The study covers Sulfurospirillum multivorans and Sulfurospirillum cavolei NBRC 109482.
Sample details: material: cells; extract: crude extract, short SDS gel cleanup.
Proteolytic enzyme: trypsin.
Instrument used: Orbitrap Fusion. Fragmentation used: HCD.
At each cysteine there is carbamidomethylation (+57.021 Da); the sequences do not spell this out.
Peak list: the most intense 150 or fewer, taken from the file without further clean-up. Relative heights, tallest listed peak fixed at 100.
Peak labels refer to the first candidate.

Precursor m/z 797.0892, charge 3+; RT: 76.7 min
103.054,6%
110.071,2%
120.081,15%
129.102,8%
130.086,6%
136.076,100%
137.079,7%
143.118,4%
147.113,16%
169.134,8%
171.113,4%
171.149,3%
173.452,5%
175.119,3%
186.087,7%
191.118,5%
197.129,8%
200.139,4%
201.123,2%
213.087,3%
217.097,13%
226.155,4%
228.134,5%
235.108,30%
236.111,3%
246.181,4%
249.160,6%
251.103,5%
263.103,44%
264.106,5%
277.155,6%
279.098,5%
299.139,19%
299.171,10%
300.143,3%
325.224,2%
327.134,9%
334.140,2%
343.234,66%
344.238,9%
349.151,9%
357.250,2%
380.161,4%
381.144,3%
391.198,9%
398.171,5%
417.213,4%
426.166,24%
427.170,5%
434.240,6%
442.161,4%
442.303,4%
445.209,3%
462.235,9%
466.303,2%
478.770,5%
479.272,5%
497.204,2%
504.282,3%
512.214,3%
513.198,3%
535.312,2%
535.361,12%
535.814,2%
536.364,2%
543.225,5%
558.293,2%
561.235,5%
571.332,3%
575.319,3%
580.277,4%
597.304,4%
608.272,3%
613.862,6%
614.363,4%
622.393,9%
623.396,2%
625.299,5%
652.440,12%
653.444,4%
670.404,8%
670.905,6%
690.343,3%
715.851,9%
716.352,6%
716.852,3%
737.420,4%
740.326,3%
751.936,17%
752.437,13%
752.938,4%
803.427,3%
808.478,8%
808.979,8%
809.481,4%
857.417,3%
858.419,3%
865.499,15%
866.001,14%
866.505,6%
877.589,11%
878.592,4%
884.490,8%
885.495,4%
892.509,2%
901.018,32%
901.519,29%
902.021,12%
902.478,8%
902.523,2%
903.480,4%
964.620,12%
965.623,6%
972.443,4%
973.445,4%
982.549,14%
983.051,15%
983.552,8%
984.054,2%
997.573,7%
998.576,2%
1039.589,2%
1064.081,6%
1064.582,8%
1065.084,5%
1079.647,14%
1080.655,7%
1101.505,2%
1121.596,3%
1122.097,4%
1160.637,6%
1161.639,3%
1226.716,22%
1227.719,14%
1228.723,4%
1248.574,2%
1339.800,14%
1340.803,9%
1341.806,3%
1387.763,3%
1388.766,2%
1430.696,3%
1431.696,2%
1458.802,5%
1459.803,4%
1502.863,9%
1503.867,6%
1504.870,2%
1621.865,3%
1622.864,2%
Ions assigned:
147.113	y1
246.181	y2
343.234	y3
442.303	y4
652.440	y6
877.589	y8
964.620	y9
1079.647	y10
1226.716	y11
613.862	y11++
1339.800	y12
670.404	y12++
1502.863	y13
751.936	y13++
808.478	y14++
865.499	y15++
901.018	y16++
982.549	y17++
1064.081	y18++
1121.596	y19++
263.103	b2
426.166	b3
129.102	y1-H2O
130.086	y1-NH3
325.224	y3-H2O
892.509	y16-NH3++
235.108	a2
398.171	a3
169.134	VP-CO internal
186.087	AN internal
197.129	VP internal
200.139	NL-CO internal
226.155	PK internal
228.134	NL internal
249.160	LY-CO internal
251.103	DY-CO internal
277.155	LY internal
279.098	DY internal
299.139	YY-CO internal
299.171	ANL internal
327.134	YY internal
349.151	YAN internal
391.198	NLY internal
442.161	DYY internal
462.235	YANL internal
504.282	NLYL internal
512.214	YYAN internal
513.198	DYYA internal
535.361	PKPLV internal
120.081	imm. F
136.076	imm. Y
137.079	imm. Y M+1
236.111	a2 M+1
264.106	b2 M+1
300.143	YY-CO internal M+1
344.238	y3 M+1
427.170	b3 M+1
536.364	PKPLV internal M+1
614.363	y11++ M+1
653.444	y6 M+1
670.905	y12++ M+1
752.437	y13++ M+1
752.938	y13++ M+2
808.979	y14++ M+1
809.481	y14++ M+2
866.001	y15++ M+1
866.505	y15++ M+2
878.592	y8 M+1
901.519	y16++ M+1
902.021	y16++ M+2
902.523	y16++ M+3
965.623	y9 M+1
983.051	y17++ M+1
983.552	y17++ M+2
984.054	y17++ M+3
1064.582	y18++ M+1
1065.084	y18++ M+2
1080.655	y10 M+1
1122.097	y19++ M+1
1227.719	y11 M+1
1228.723	y11 M+2
1340.803	y12 M+1
1341.806	y12 M+2
1503.867	y13 M+1
1504.870	y13 M+2
Leading candidate: FDYYANLYLFDSPKPLVPVK
How sure: 0.99
Other possibilities: none found
PTMs: none; Molecular formula: C118H169N23O30; Cleavages seen: 17 of 19